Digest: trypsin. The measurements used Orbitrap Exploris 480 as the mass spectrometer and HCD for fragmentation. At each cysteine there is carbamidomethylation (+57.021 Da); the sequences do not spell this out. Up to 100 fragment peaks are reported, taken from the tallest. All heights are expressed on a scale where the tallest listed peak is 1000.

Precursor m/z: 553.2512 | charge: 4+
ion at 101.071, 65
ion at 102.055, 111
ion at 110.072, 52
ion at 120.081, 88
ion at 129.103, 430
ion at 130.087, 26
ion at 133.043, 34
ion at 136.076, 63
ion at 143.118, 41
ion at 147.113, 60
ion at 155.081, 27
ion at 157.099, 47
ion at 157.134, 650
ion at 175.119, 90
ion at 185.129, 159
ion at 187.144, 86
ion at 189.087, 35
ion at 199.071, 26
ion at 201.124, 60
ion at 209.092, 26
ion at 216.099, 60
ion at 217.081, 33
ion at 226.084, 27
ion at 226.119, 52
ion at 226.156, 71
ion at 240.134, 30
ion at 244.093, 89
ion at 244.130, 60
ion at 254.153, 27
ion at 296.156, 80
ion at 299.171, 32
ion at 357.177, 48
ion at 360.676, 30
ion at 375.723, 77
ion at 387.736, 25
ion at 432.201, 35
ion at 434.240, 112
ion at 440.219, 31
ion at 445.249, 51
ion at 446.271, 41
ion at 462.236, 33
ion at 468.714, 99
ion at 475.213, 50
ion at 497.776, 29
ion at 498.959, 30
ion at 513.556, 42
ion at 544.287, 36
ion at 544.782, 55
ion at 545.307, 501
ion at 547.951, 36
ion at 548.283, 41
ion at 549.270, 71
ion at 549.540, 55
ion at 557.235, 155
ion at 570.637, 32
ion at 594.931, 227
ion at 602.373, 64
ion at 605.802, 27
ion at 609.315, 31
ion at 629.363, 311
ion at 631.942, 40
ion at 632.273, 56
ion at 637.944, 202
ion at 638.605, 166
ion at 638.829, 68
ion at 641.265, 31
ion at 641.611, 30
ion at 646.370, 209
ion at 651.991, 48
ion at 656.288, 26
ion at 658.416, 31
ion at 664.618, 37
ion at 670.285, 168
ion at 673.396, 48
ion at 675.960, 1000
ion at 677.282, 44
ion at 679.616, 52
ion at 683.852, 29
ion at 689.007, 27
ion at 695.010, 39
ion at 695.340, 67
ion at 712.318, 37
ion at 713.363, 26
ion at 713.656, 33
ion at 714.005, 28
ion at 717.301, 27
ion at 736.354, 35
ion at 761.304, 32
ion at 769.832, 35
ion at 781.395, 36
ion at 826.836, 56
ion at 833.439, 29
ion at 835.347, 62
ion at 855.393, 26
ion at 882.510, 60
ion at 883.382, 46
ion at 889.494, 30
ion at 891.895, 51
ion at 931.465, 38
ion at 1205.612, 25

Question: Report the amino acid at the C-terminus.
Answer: Arginine, symbol R.

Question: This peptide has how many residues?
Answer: Residue count: 18.

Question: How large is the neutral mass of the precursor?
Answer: With 1.00728 as the proton mass, (m/z − 1.00728) × 4 = 2208.976 Da.

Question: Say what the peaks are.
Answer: 175.119 is y1 +R, 296.156 is y4^2 +MRE, 360.676 is y5^2 +E, 468.714 is y7^2 +SE, 432.201 is y10^3 +SRD, 712.318 is y11^2 +E, 475.213 is y11^3, 769.832 is y12^2 +D, 513.556 is y12^3, 835.347 is y13^2 +M, 557.235 is y13^3, 891.895 is y14^2 +L, 594.931 is y14^3, 637.944 is y15^3 +E, 675.960 is y16^3 +N, 713.656 is y17^3 +I, 185.129 is b2 +AI, 299.171 is b3 +N, 826.836 is y13-NH3^2, 883.382 is y14-NH3^2, 157.134 is a2, 357.177 is int INE, 102.055 is immonium E

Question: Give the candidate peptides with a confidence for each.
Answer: AINELMDESRDSEEMRER, probability 99%

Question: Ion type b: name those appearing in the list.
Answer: b2 and b3.

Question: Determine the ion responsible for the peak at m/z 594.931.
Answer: Assignment for m/z 594.931: y14^3, i.e. the last 14 residues (LMDESRDSEEMRER), charge 3+.

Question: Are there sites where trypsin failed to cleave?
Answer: Uncut after R10 and R16; total 2.

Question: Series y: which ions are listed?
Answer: y1, y4, y5, y7, y10, y11, y12, y13, y14, y15, y16 and y17.